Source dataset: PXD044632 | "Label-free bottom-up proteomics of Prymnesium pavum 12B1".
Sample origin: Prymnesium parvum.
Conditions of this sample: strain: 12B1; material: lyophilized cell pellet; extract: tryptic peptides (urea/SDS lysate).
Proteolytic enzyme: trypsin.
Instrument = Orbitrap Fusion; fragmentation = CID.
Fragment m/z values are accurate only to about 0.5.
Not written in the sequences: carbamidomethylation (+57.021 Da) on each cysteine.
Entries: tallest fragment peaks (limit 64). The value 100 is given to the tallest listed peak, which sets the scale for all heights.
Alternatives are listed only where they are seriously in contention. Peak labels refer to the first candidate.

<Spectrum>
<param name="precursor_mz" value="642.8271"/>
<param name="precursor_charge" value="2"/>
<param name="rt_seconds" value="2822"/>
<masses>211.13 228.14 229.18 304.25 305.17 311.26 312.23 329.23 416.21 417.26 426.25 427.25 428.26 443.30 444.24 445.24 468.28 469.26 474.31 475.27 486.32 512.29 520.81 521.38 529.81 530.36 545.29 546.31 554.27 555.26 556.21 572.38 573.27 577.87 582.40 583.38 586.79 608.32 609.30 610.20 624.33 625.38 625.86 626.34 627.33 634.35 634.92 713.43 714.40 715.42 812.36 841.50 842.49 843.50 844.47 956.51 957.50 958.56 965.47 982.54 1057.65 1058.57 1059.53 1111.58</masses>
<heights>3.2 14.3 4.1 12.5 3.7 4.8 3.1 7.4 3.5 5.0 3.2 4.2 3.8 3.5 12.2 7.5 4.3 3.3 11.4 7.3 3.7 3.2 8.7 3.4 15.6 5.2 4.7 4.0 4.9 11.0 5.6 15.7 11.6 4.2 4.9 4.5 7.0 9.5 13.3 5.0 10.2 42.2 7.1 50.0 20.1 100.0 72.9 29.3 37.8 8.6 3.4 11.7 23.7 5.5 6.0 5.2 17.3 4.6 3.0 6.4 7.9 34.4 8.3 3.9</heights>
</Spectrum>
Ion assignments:
m/z 211.13: b2-NH3+
m/z 228.14: b2+
m/z 304.25: y2+
m/z 311.26: b3-H2O+
m/z 329.23: b3+
m/z 416.21: a4+
m/z 417.26: y3+
m/z 426.25: b4-H2O+
m/z 427.25: b4-NH3+
m/z 444.24: b4+
m/z 474.31: y4+
m/z 545.29: y5+
m/z 554.27: b5-H2O+
m/z 555.26: b5-NH3+
m/z 572.38: b5+
m/z 624.33: y6-H2O+
m/z 625.38: y6-NH3+ or b6-H2O+
m/z 626.34: b6-NH3+
m/z 627.33: b6-NH3+ isotope
m/z 713.43: y7+
m/z 841.50: y8+
m/z 956.51: y9+
m/z 1057.65: y10+
Assignment: LNTDQAPAGLER
Probability correct: 0.99
Formula: C53H89N17O20; Monoisotopic mass: 1283.6470 Da; Mass error: -5.7 ppm; Share of listed intensity explained: 37%; Bonds covered: 8 of 11; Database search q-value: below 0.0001; Protein: Tr-type G domain-containing protein (AB1Y20_000861, A0AB34K9V7); Position in protein: 268-279; Stretches of unproven order: L1-N2, A6-P7, E11-R12